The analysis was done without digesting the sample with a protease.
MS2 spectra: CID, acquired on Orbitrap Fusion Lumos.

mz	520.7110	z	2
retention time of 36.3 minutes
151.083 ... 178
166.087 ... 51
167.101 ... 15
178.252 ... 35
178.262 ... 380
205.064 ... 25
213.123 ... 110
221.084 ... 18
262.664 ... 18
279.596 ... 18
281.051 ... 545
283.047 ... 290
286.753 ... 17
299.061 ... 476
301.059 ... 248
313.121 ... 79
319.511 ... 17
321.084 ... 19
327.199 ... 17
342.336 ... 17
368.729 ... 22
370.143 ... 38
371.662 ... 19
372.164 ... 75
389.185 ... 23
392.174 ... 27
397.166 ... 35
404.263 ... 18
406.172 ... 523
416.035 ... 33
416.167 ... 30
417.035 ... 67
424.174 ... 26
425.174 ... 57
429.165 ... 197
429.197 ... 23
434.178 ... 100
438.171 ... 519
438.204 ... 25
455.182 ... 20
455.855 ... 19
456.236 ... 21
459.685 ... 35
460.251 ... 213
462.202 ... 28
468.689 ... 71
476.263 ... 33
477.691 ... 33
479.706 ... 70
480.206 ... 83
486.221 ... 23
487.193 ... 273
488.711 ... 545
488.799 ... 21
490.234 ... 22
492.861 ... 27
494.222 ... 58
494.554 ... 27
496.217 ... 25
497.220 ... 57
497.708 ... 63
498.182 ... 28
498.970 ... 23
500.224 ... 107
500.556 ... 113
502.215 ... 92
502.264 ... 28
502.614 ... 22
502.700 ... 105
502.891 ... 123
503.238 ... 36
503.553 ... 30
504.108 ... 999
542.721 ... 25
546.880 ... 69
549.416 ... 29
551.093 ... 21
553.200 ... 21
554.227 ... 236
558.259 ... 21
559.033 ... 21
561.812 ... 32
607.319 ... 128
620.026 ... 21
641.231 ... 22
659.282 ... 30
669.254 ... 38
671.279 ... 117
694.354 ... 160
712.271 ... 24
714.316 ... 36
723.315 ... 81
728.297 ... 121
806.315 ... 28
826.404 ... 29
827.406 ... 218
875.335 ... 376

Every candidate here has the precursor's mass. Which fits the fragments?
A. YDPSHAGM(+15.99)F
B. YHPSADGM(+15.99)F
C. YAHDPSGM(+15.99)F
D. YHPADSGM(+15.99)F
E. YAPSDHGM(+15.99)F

The answer is C. Matching b and y ions: 7 for A, 7 for B, 12 for C, 7 for D and 8 for E.

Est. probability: 99%
Ion assignments: parent-CH4SO++ = 488.711; b8++ = 438.171; b8 = 875.335; b4 = 487.193; y5 = 554.227; b8-H2O++ = 429.165; b7 = 728.297; b6 = 671.279; y2 = 313.121; b3 = 372.164; y1 = 166.087; y6 = 669.254; y3 = 370.143; y7 = 806.315